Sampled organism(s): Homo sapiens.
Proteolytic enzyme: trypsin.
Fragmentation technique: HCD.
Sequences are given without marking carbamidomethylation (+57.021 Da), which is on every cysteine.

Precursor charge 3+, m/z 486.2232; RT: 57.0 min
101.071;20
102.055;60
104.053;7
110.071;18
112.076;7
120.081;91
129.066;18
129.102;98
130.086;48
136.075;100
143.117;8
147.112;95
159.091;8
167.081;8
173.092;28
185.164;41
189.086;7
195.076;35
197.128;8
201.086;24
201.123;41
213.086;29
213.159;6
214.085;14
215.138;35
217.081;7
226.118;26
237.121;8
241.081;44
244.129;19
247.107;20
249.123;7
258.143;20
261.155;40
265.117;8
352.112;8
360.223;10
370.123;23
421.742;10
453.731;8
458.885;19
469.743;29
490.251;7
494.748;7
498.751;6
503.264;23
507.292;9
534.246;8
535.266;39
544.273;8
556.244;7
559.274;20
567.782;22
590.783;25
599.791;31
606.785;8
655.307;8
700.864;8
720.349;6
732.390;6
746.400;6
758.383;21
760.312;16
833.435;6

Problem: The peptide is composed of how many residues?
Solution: Residues: 11.

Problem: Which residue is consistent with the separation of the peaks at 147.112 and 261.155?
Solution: Peak-to-peak difference 114.043; matches asparagine (N), residue mass 114.043.

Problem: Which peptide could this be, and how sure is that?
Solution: EEEMRQM[Oxidation]FVNK (prob. 90%); EEEM[Oxidation]RQMFVNK (prob. 10%)

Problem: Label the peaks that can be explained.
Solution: Q immonium 101.07, a1 102.06, M immonium 104.05, F immonium 120.08, y1-18 129.10, y1-17 130.09, y1 147.11, b2-18 241.08, y2-17 244.13, y2 261.16, y3 360.22, b3-18 370.12, y7^2+ 469.74, y8-64^2+ 503.26, y4 507.29, y8^2+ 535.27, y9-18^2+ 590.78, y9^2+ 599.79, y10-18^2+ 655.31